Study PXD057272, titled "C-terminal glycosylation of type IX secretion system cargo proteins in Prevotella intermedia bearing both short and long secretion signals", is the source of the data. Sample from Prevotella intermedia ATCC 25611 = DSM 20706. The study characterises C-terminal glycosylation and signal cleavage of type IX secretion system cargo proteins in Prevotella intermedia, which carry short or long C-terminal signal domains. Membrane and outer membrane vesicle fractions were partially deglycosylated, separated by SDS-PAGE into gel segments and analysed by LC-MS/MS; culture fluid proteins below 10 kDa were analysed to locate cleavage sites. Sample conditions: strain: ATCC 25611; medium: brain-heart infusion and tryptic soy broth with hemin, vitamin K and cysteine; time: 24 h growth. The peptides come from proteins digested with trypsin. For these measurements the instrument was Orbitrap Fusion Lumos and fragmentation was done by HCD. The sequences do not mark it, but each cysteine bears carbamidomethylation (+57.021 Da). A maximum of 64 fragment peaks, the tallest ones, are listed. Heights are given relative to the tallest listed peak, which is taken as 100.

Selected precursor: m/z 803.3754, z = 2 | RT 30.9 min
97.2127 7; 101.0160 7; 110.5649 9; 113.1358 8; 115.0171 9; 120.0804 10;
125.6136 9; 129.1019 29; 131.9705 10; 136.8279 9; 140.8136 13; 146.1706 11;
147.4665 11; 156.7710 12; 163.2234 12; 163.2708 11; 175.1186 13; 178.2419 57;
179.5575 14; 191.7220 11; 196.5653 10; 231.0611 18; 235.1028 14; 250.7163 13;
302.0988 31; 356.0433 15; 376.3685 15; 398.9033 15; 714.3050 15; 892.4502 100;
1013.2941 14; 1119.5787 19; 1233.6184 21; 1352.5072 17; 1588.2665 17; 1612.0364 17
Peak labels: y1 +R = 175.1186, y7 = 892.4502, y9 +NL = 1119.5787, y10 +N = 1233.6184, b2 +DD = 231.0611, b3 +A = 302.0988, b7 = 714.3050
Proposed peptides:
- DDAANNLPYVDKDR | very likely
Modified residues: none; Theoretical neutral mass: 1604.7431 Da; Precursor error: -4.2 ppm; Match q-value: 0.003; Precursor neutral mass: 1604.736 Da; Stretches of unproven order: N6-L7, P8-D13